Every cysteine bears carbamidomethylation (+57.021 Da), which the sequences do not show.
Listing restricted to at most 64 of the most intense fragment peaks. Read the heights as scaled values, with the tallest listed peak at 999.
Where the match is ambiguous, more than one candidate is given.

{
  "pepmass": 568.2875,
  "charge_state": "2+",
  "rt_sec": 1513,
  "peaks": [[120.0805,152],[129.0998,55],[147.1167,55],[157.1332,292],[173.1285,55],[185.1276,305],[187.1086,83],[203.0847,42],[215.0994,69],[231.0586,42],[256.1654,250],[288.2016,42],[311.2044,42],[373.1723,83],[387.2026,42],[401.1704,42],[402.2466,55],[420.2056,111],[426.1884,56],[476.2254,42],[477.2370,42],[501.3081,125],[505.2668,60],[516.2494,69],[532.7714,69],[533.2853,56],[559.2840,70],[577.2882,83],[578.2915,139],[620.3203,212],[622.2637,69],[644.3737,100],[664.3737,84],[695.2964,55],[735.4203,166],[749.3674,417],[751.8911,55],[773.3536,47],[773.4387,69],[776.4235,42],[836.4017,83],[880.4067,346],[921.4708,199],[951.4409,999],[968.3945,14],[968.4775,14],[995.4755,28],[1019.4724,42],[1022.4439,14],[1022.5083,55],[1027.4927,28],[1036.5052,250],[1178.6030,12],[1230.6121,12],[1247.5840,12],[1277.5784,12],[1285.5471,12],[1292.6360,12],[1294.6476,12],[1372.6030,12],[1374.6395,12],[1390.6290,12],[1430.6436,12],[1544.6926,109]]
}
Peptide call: ALAMESISEGK (prob. 0.99)
Modified residues: none | Chemical formula: C47H82N12O18S | Matched intensity: 54% | Protein: FAM10 family protein (CEY00_Acc19920, A0A2R6Q847) | Order not fixed by the main ion series: S8-K11
Fragment assignments: {"157.1332": "a2", "185.1276": "b2", "187.1086": "y2-NH3", "203.0847": "int AM", "256.1654": "b3", "387.2026": "b4", "420.2056": "y4", "476.2254": "y9++", "516.2494": "b5", "532.7714": "y10++", "533.2853": "y5", "559.2840": "precursor-H2O++", "620.3203": "y6", "749.3674": "y7", "880.4067": "y8", "951.4409": "y9"}

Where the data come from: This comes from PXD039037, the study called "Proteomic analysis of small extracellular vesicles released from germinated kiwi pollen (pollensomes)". The origin of the sample is Actinidia chinensis. Recorded for this sample: material: extracellular vesicles from pollen; treatment: germinated pollen; medium: germination medium (10% sucrose, boric acid, calcium nitrate). Digest: trypsin. Acquisition was done on TripleTOF 6600.